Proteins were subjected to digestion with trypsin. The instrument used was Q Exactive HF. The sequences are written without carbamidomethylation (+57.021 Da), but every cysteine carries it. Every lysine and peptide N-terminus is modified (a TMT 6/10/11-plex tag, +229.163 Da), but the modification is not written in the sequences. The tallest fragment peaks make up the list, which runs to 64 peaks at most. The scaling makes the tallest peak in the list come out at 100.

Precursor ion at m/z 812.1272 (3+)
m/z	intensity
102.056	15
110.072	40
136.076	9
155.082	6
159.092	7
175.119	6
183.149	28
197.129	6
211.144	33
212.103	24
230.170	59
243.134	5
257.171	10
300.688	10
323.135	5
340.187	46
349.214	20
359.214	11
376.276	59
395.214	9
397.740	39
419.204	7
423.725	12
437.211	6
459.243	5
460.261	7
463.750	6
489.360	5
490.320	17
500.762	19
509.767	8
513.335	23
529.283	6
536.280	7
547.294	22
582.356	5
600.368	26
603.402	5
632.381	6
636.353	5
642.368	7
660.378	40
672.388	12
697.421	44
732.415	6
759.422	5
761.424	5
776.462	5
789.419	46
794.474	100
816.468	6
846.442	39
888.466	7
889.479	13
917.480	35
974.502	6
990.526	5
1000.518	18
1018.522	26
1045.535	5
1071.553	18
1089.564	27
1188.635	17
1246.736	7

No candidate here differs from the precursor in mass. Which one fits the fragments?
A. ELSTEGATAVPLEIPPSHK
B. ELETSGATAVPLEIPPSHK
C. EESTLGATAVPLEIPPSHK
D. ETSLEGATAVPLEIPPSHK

Answer: D (ETSLEGATAVPLEIPPSHK). Matching the b and y ions to the spectrum gives 18 for A, 17 for B, 17 for C and 20 for D.

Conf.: very strong, 99%
Ions assigned:
  794.474 y5
  230.170 intact tag
  376.276 y1
  789.419 b5
  340.187 int. PLE
  697.421 y4
  660.378 b4
  110.072 imm. H
  397.740 y5(2+)
  846.442 b6
  917.480 b7
  211.144 int. PL
  183.149 int. PL-CO
  1089.564 b9
  1018.522 b8
  600.368 y3
  513.335 y2
  547.294 b3
  349.214 y4(2+)
  1071.553 b9-H2O
  1000.518 b8-H2O
  1188.635 b10
  102.056 imm. E
  889.479 a7
  359.214 b1
  257.171 y2(2+)
  300.688 y3(2+)
  1246.736 y9
  419.204 int. PPSH
  460.261 b2
  642.368 b4-H2O
  529.283 b3-H2O
  632.381 a4
  197.129 int. VP
  761.424 a5
  243.134 int. LE
  990.526 a8
  776.462 y5-H2O
  582.356 y3-H2O